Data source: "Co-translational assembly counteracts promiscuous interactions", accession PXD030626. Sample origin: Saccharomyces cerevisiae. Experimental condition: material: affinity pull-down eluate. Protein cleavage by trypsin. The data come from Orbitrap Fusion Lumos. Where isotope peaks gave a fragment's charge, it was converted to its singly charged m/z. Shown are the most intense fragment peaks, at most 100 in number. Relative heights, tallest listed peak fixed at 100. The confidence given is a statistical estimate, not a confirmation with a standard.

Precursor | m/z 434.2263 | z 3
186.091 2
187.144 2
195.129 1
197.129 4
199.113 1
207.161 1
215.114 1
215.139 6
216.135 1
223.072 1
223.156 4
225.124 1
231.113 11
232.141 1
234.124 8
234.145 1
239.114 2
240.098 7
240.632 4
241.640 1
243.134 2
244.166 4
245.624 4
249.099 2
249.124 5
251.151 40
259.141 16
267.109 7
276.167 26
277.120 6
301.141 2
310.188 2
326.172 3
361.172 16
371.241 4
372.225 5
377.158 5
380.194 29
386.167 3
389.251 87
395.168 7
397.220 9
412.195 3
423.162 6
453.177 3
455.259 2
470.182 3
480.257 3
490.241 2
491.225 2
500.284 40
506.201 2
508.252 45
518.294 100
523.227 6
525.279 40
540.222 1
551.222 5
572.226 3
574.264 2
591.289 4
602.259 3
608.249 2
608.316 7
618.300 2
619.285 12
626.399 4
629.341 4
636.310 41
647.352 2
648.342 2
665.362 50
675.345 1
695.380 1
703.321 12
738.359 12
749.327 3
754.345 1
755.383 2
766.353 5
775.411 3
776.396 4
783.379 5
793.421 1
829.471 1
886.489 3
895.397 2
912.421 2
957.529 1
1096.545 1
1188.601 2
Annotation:
| m/z | ion |
|---|---|
| 276.17 | y2 +TR |
| 389.25 | y3 +L |
| 195.13 | y3^2+ |
| 518.29 | y4 +E |
| 665.36 | y5 +F |
| 793.42 | y6 +Q |
| 251.15 | b2 +IH |
| 380.19 | b3 +E |
| 508.25 | b4 +Q |
| 636.31 | b5 +Q |
| 783.38 | b6 +F |
| 912.42 | b7 +E |
| 259.14 | y2-NH3 |
| 371.24 | y3-H2O |
| 372.23 | y3-NH3 |
| 500.28 | y4-H2O |
| 647.35 | y5-H2O |
| 648.34 | y5-NH3 |
| 775.41 | y6-H2O |
| 776.40 | y6-NH3 |
| 490.24 | b4-H2O |
| 491.23 | b4-NH3 |
| 245.62 | b4-H2O^2+ |
| 618.30 | b5-H2O |
| 619.29 | b5-NH3 |
| 766.35 | b6-NH3 |
| 895.40 | b7-NH3 |
| 223.16 | a2 |
| 480.26 | a4 |
| 608.32 | a5 |
| 755.38 | a6 |
| 187.14 | int(LT-CO) |
| 197.13 | int(LT-H2O) |
| 215.14 | int(LT) |
| 225.12 | int(EL-H2O) |
| 239.11 | int(HE-CO) |
| 243.13 | int(EL) |
| 249.10 | int(HE-H2O) |
| 249.12 | int(FE-CO) |
| 267.11 | int(HE) |
| 277.12 | int(FE) |
| 377.16 | int(HEQ-H2O) |
| 386.17 | int(EQQ) |
| 395.17 | int(HEQ) |
| 523.23 | int(HEQQ) |
ID: IHEQQFELTR
Estimated probability: 0.99
Monoisotopic mass: 1299.6571 Da | Intensity explained: 75% | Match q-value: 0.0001 | Order not shown by the fragments: I1-H2, T9-R10